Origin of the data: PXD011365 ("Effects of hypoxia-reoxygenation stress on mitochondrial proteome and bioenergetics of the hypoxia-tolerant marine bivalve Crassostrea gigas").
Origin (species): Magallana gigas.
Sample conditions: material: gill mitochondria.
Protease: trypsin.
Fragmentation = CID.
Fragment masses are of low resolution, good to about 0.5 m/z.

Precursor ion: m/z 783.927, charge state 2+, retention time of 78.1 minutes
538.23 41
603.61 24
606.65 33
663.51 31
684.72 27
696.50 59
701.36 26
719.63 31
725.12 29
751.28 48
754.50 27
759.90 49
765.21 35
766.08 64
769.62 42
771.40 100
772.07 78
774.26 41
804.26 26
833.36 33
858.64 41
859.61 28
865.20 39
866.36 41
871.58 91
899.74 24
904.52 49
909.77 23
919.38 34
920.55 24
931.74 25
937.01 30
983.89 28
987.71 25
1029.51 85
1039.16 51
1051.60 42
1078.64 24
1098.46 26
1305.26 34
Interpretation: [+42.0106]-AEILNLGIYYLDK 50%; or [+42.0106]-AEILNLGLYYLDK 50%
Leucine and isoleucine cannot be told apart here.
Observed mass: 1565.839 Da
Annotated peaks for the leading candidate: [(871.58, "y7"), (1029.51, "b9"), (696.50, "b6"), (538.23, "y4"), (866.36, "b8"), (606.65, "y10^2"), (1098.46, "y9"), (701.36, "y5")]